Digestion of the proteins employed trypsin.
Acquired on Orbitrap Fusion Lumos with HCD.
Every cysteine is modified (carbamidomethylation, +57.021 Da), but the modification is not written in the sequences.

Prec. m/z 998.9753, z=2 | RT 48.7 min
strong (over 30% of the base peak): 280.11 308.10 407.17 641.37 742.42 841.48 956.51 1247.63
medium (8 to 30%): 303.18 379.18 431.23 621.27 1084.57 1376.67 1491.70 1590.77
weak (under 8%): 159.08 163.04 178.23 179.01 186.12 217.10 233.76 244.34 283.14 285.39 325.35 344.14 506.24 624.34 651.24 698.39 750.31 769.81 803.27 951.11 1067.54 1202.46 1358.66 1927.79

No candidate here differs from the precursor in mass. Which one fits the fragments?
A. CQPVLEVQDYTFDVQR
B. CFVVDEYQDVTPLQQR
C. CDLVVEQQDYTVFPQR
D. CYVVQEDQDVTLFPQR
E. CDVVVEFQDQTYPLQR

Final answer: B, CFVVDEYQDVTPLQQR. Matched b and y fragment ions: 1 for A, 16 for B, 1 for C, 1 for D and 1 for E.

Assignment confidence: high, 99%
Ions assigned: 641.37 (y5), 407.17 (b3), 308.10 (b2), 280.11 (a2), 742.42 (y6), 841.48 (y7), 1247.63 (y10), 956.51 (y8), 1084.57 (y9), 1491.70 (y12), 1590.77 (y13), 379.18 (a3), 431.23 (y3), 1376.67 (y11), 303.18 (y2), 621.27 (b5), 1067.54 (y9-NH3), 506.24 (b4), 624.34 (y5-NH3), 344.14 (internal VDE), 750.31 (b6), 1358.66 (y11-H2O)